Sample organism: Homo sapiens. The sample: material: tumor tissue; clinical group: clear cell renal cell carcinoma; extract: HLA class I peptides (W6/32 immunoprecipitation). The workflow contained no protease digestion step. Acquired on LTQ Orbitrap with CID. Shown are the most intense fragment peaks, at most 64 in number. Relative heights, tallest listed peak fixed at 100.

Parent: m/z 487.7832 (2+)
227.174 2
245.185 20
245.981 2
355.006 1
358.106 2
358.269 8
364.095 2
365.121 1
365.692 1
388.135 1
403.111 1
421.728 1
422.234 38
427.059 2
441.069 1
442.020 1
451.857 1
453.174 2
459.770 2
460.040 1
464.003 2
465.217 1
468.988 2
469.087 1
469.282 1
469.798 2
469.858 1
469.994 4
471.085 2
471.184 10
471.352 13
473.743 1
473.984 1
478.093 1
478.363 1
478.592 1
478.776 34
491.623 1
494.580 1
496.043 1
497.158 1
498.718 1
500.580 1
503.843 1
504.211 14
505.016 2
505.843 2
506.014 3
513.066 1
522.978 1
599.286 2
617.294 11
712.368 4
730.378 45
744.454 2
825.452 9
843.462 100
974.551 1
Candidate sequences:
  MVDGTLLLL | 65%
  M[+15.9949]AGDIILLL | 20%
  M[+15.9949]DGAILLIL | 10%
  GTMVDLILI | 5%
More than one sequence is compatible with the scan.
Measured neutral mass: 973.552 Da
Peak assignments for the leading candidate:
| m/z | ion |
|---|---|
| 227.174 | y2-H2O |
| 245.185 | y2 |
| 358.269 | y3 |
| 471.352 | y4 |
| 478.776 | precursor-H2O++ |
| 504.211 | b5 |
| 599.286 | b6-H2O |
| 617.294 | b6 |
| 712.368 | b7-H2O |
| 730.378 | b7 |
| 744.454 | y7 |
| 825.452 | b8-H2O |
| 843.462 | b8 |
| 974.551 | precursor |